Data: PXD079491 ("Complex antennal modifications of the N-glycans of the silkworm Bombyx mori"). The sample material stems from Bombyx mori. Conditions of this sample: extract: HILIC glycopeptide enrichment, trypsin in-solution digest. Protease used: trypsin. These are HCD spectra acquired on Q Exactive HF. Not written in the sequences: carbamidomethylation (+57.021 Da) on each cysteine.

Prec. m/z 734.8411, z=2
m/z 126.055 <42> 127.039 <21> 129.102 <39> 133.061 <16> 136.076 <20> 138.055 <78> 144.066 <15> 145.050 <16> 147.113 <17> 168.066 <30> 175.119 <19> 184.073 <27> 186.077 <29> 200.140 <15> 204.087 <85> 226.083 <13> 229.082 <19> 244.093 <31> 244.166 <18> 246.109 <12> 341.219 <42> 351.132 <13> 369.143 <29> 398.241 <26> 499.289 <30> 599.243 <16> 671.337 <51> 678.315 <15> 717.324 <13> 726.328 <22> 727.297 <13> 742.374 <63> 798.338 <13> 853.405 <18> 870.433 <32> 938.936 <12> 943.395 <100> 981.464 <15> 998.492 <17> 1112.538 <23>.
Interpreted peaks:
- y8, 742.374
- y7, 671.337
- y3, 341.219
- y1-H2O, 129.102
- y9, 870.433
- internal AGD, 244.093
- y5, 499.289
- y4, 398.241
- y11, 1112.538
- parent-NH3^2, 726.328
- b2, 229.082
- y2, 244.166
- y9-NH3, 853.405
- y10, 998.492
- y1, 147.113
- b5, 599.243
- y10-NH3, 981.464
- y13^2, 678.315
- b6, 727.297
- b7, 798.338
Best hit: [Acetyl]-ADQNQQAGDTGPPK
Confidence in the match: 0.99
Mods: acetylation on the N-terminus
Calculated mass: 1467.6590 Da
Mass error: +5.9 ppm
Source protein: Krueppel homolog 2 (A0A8R2AL93)
Location: 2-15
Measured neutral mass: 1467.668 Da